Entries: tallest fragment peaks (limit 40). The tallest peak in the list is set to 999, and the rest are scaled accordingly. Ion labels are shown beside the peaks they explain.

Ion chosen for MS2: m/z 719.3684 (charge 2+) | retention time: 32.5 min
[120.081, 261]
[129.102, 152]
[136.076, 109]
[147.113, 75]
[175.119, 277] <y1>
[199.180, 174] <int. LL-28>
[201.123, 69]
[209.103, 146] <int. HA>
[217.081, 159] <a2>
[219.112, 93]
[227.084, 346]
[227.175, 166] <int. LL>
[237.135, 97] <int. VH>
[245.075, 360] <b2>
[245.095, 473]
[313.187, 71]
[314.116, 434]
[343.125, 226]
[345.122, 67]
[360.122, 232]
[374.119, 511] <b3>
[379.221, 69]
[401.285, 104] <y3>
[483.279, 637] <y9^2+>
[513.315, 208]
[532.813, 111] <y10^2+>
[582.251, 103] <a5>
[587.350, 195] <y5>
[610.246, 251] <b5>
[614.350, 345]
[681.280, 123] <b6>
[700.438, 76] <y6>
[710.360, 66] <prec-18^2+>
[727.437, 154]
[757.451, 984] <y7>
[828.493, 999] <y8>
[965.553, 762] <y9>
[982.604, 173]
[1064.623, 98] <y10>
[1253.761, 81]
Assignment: DEEVHAGLGELLR, 99%
Intensity explained: 64%
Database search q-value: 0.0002
Protein: Serpin H1 (SERPINH1, P50454)
Position in protein: 104-116

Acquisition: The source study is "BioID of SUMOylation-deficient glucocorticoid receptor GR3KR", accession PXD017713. Species sampled: Homo sapiens. Proteins were subjected to digestion with trypsin. Instrument and fragmentation method: LTQ Orbitrap Elite, HCD.